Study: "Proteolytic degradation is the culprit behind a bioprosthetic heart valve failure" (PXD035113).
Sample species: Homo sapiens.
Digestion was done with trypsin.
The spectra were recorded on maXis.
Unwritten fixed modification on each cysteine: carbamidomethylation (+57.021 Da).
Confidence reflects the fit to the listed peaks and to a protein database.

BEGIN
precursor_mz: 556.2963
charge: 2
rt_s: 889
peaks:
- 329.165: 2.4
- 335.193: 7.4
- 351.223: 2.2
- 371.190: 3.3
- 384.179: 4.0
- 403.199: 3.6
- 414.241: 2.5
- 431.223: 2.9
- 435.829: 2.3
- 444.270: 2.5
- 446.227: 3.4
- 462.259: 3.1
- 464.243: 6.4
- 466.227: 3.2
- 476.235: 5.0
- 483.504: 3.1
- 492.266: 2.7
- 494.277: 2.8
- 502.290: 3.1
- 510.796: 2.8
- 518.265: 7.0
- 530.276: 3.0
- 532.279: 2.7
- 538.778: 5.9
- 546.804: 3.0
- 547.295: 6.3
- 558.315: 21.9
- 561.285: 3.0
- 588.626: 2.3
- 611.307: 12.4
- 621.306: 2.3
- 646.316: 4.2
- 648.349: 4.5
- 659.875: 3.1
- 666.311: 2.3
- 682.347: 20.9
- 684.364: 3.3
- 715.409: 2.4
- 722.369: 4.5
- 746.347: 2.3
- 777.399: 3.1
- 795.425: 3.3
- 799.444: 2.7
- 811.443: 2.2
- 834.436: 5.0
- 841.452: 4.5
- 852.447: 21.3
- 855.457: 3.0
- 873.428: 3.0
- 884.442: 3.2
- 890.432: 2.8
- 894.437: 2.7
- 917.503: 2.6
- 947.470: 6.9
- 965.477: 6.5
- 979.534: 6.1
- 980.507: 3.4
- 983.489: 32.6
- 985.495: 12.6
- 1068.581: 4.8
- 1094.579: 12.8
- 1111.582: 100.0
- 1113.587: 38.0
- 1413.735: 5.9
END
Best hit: KMGLAFESTK
Confidence in the match: near certain, 99%
Modified residues: none
Calculated monoisotopic mass: 1110.5743 Da
Error: +3.3 ppm
Cleavages seen: 8 of 9
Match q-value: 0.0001
Protein match: Apolipoprotein B-100 (APOB, P04114)
Location: 305-314
Precursor neutral mass: 1110.578 Da
Residues whose order the peaks leave open: S8-T9
Assigned peaks:
- y3, 335.193
- y4-H2O, 446.227
- precursor-H2O^2, 547.295
- y5, 611.307
- b6, 648.349
- y6, 682.347
- b7, 777.399
- y7, 795.425
- y8-H2O, 834.436
- y8, 852.447
- b9-H2O, 947.470
- b9, 965.477
- y9, 983.489
- precursor, 1111.582